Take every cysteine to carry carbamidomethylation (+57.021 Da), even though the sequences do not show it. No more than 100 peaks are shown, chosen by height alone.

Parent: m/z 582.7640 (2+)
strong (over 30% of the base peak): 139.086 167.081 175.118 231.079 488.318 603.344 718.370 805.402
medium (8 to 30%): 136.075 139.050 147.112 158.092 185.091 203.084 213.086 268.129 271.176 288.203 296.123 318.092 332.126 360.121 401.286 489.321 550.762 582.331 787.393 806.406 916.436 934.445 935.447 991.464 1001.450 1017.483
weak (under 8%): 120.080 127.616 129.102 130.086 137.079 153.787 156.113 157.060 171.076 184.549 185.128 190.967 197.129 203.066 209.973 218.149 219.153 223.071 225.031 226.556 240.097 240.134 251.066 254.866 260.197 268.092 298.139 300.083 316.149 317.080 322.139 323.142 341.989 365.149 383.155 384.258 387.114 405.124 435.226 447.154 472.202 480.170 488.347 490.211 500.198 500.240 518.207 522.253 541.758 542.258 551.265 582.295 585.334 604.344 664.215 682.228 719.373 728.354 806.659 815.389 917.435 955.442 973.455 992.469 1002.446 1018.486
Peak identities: 175.118 is y1 | 288.203 is y2 | 401.286 is y3 | 488.318 is y4 | 603.344 is y5 | 718.370 is y6 | 805.402 is y7 | 934.445 is y8 | 991.464 is y9 | 231.079 is b2 | 360.121 is b3 | 447.154 is b4 | 158.092 is y1-NH3 | 271.176 is y2-NH3 | 384.258 is y3-NH3 | 585.334 is y5-H2O | 787.393 is y7-H2O | 916.436 is y8-H2O | 973.455 is y9-H2O | 167.081 is b2-CH4SO | 296.123 is b3-CH4SO | 383.155 is b4-CH4SO | 203.084 is a2 | 332.126 is a3 | 550.762 is prec-CH4SO 2+ | 203.066 is internal-SD | 298.139 is internal-DSI-H2O | 300.083 is internal-SDD-H2O | 316.149 is internal-DSI | 318.092 is internal-SDD | 405.124 is internal-SDDS | 489.321 is y4 isotope | 551.265 is prec-CH4SO 2+ isotope | 604.344 is y5 isotope | 719.373 is y6 isotope | 806.406 is y7 isotope | 917.435 is y8-H2O isotope | 935.447 is y8 isotope | 992.469 is y9 isotope
Best match: (+26)-M(ox)GESDDSILR (fairly confident, 90%)
Calculated mass: 1163.5129 Da; Precursor error: +0.5 ppm; Explained intensity: 66%; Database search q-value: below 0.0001; Taxon: Homo sapiens

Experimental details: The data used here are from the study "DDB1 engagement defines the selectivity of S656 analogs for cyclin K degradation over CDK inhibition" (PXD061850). The sample was taken from Homo sapiens. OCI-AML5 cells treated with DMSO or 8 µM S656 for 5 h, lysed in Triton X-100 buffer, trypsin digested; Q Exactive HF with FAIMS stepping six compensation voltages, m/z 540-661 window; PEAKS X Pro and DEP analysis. Sample details: strain: OCI-AML5; material: cells. Cleaved with trypsin. Mass spectrometer: Q Exactive HF. Fragmentation method: HCD.